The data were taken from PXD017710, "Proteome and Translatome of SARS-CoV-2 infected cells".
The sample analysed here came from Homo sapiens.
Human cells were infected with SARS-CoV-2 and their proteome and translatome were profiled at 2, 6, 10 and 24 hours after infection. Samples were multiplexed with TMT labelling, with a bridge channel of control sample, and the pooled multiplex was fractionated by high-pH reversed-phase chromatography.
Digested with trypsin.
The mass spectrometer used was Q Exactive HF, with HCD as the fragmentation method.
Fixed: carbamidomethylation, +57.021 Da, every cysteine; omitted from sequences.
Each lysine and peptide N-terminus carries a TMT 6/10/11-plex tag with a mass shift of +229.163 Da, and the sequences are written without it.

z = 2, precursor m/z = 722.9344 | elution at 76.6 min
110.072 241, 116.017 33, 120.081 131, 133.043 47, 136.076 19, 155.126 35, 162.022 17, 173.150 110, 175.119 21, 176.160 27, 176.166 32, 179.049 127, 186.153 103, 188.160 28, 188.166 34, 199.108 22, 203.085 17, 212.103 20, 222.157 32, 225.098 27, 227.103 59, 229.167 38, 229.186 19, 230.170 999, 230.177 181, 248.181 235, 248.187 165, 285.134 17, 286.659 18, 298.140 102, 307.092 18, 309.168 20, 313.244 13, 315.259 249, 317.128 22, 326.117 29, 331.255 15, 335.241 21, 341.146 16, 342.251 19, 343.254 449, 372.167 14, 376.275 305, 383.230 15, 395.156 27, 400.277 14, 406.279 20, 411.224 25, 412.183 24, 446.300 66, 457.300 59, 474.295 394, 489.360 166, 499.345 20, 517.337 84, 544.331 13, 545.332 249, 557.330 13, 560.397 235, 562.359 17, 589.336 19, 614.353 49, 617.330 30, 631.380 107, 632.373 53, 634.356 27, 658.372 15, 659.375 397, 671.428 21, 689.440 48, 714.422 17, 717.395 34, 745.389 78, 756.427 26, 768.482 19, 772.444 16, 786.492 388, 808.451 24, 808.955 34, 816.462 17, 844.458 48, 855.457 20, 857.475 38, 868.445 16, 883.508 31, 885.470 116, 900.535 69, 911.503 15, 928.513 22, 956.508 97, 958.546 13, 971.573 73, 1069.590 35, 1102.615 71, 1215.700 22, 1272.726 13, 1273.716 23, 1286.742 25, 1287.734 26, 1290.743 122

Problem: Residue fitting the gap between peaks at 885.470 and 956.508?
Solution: Delta = 71.038; match: alanine (A) (residue mass 71.037).

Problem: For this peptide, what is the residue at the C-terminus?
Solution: K (lysine).

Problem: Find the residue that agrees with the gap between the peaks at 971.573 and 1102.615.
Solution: Gap 131.042: methionine (M), residue mass 131.040.

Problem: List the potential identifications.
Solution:
- LMANPEALK, probability 99%

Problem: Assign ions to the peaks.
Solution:
- y1 +K, 376.275
- y2 +L, 489.360
- y3 +A, 560.397
- y4 +E, 689.440
- y5 +P, 786.492
- y6 +N, 900.535
- y7 +A, 971.573
- y8 +M, 1102.615
- b1 +L, 343.254
- b2 +M, 474.295
- b3 +A, 545.332
- b4 +N, 659.375
- b5 +P, 756.427
- b6 +E, 885.470
- b7 +A, 956.508
- b8 +L, 1069.590
- y4-H2O, 671.428
- y5-H2O, 768.482
- y6-NH3, 883.508
- b6-NH3, 868.445
- a1, 315.259
- a2, 446.300
- a3, 517.337
- a4, 631.380
- a6, 857.475
- a7, 928.513
- precursor-NH3 2+, 714.422
- internal-PE-CO, 199.108
- internal-MA, 203.085
- internal-NP, 212.103
- internal-PE, 227.103
- internal-PEA, 298.140
- internal-MAN, 317.128
- internal-NPE, 341.146
- internal-PEAL, 411.224
- internal-ANPE, 412.183
- tag ion, 230.170

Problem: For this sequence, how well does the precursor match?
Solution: Calculated m/z 722.9335 implies an error of +1.2 ppm.

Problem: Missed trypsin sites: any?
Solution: Missed sites: 0.

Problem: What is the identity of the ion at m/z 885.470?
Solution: Ion b6 is the peak at m/z 885.470: the first 6 residues (LMANPE), charge 1+.

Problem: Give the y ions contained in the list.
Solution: y1, y2, y3, y4, y5, y6, y7 and y8.